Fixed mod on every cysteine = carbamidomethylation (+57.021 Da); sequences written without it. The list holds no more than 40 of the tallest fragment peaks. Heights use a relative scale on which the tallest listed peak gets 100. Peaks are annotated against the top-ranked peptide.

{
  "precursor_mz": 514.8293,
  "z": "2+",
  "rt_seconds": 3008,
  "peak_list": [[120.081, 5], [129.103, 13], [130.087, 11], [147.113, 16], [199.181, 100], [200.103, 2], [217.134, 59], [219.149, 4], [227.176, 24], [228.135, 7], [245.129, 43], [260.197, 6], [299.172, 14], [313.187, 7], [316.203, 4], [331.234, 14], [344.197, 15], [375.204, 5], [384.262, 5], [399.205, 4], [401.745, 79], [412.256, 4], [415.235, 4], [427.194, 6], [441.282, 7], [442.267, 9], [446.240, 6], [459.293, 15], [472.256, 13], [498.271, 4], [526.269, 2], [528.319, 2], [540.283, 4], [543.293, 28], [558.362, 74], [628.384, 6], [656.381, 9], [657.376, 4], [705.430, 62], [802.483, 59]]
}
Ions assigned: 120.081: immonium F, 129.103: y1-H2O, 130.087: y1-NH3, 147.113: y1, 199.181: a2, 200.103: internal QA, 217.134: internal PF-CO, 227.176: b2, 228.135: internal VQ, 245.129: internal PF, 260.197: y2, 299.172: internal VQA, 313.187: internal QAL, 331.234: y3, 344.197: internal PFV, 375.204: internal FVQ, 401.745: y7^2, 412.256: internal VQAL, 441.282: y4-H2O, 442.267: y4-NH3, 446.240: internal FVQA, 459.293: y4, 472.256: internal PFVQ, 543.293: internal PFVQA, 558.362: y5, 656.381: internal PFVQAL, 705.430: y6, 802.483: y7
Match: ILPFVQALK
Confidence: firm, 99%
PTMs: none
Molecular formula: C51H85N11O11
Observed mass: 1027.644 Da

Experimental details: Organism: Homo sapiens. Fragment ions were generated by HCD.